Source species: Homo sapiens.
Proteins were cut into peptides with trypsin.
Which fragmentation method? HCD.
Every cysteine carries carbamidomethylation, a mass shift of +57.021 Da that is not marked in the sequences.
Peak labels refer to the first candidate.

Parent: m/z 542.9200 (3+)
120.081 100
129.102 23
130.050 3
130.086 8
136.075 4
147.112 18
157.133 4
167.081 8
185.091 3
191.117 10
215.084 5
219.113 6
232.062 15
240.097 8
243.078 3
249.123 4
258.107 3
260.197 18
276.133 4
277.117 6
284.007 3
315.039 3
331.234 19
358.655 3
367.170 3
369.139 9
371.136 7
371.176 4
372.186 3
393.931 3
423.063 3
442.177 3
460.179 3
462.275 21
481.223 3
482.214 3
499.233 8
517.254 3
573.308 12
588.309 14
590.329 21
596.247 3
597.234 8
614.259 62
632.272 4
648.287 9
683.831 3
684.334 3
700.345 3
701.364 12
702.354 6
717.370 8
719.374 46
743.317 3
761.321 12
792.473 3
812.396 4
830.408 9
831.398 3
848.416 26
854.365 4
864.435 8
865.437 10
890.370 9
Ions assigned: 147.112 (y(1) +K), 260.197 (y(2) +L), 331.234 (y(3) +A), 462.275 (y(4) +M), 590.329 (y(5) +Q), 719.374 (y(6) +E), 848.416 (y(7) +E), 683.831 (y(11)++), 632.272 (b(5)), 129.102 (y(1)-H2O), 130.086 (y(1)-NH3), 573.308 (y(5)-NH3), 701.364 (y(6)-H2O), 702.354 (y(6)-NH3), 830.408 (y(7)-H2O), 831.398 (y(7)-NH3), 243.078 (b(2)-H2O), 371.176 (b(3)-H2O), 499.233 (b(4)-H2O), 614.259 (b(5)-H2O), 761.321 (b(6)-H2O), 890.370 (b(7)-H2O), 240.097 (int EQ-H2O), 249.123 (int FE-CO), 258.107 (int EQ), 277.117 (int FE), 372.186 (int KQD), 120.081 (immonium F), 684.334 (y(11)++ M+1)
Sequences that fit:
- EMKQDFEEQMALK (0.99)
Mods: none; Chemical formula: C69H111N17O24S2; Theoretical neutral mass: 1625.7429 Da; Precursor error: -2.9 ppm; Share of listed intensity explained: 72%; Protein match: Meiosis-specific nuclear structural protein 1 (MNS1, Q8NEH6); Location: 349-361; Protein's organism: Homo sapiens; Neutral mass: 1625.738 Da; Residues the ladder does not order: E1-M2, K3-D5